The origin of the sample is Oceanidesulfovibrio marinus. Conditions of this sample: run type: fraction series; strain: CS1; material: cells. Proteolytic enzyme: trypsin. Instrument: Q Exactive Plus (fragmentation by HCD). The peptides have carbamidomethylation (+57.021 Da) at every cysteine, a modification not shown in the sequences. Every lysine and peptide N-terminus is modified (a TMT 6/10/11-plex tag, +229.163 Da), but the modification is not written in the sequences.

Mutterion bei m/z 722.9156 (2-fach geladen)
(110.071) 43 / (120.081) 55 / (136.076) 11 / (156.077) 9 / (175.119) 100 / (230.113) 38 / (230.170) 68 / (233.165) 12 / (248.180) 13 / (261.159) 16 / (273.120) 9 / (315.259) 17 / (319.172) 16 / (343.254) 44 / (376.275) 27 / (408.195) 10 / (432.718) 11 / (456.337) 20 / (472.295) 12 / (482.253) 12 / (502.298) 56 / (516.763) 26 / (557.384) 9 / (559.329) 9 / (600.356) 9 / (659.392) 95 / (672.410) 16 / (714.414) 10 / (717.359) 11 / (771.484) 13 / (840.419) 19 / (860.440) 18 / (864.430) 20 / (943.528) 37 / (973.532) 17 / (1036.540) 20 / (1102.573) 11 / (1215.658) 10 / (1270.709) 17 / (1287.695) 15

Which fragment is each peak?
y1 (175.12) | y4 (502.30) | y9 (973.53) | y10 (1102.57) | b1 (343.25) | b2 (472.30) | b3 (559.33) | b4 (672.41) | b5 (771.48) | b7 (943.53) | b10 (1270.71) | y2-NH3 (273.12) | a1 (315.26) | whole tag (230.17)

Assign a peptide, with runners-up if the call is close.
LESLVGDLVDR, probability 99%

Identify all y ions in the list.
y1, y4, y9 and y10.

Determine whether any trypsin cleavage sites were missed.
Missed sites: 0.

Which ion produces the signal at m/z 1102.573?
The peak at m/z 1102.573 is the ion y10, which here means the last 10 residues (ESLVGDLVDR), charge 1+.